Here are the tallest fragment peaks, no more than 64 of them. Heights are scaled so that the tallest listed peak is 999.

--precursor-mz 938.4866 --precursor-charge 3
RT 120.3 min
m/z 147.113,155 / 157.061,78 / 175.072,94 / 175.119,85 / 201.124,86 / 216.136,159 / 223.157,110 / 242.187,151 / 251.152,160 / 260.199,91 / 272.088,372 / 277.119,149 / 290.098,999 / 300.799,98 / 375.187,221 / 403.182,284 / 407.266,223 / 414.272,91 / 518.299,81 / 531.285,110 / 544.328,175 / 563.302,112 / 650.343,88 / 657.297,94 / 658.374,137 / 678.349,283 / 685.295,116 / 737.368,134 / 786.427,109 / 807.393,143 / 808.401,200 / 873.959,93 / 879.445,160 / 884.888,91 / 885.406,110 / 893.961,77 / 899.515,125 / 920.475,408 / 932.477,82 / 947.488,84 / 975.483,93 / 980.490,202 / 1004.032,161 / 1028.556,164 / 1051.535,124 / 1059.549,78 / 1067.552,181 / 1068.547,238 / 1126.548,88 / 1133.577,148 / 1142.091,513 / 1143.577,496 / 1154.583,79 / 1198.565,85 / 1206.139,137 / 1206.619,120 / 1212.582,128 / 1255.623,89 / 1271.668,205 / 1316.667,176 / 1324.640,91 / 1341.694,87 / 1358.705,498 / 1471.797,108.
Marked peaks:
y1: 147.113
b2-H2O: 157.061
b2: 175.072
int(SI): 201.124
int(SK): 216.136
y2-H2O: 242.187
y2: 260.199
b3-H2O: 272.088
int(FE): 277.119
b3: 290.098
a4: 375.187
b4: 403.182
y3: 407.266
int(LKFE): 518.299
b5: 531.285
y4: 544.328
y5: 658.374
b6: 678.349
y6: 786.427
b7: 807.393
y15^2: 873.959
y7: 899.515
b8: 920.475
parent-H2O^3: 932.477
y16^2: 947.488
y17^2: 1004.032
y8: 1028.556
y18-H2O^2: 1059.549
b9: 1067.552
y18^2: 1068.547
y9-NH3: 1126.548
y19-NH3^2: 1133.577
y19^2: 1142.091
y9: 1143.577
b10: 1154.583
y20^2: 1206.139
b11: 1255.623
y10: 1271.668
b12-H2O: 1324.640
y11-NH3: 1341.694
y11: 1358.705
y12: 1471.797
Peptide call: SSDLKFEIFSTSISKDELQNHFIK
Conf.: 99%
Molecular formula: C127H197N31O41
Theoretical neutral mass: 2812.4283 Da
Backbone bonds with an ion: 22 of 23
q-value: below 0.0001
Neutral mass: 2812.438 Da

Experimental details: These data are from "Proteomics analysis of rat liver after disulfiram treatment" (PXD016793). The sample was obtained from Rattus norvegicus. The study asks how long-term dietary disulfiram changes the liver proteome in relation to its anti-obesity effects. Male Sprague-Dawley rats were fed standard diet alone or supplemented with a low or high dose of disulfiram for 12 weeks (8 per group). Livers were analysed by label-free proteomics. Sample details: strain: Sprague-Dawley; material: liver; treatment: disulfiram; dose: 100 mg/kg body weight; medium: standard diet; time: 12 weeks. Protein cleavage by trypsin. Instrument: Q Exactive; fragmentation: HCD.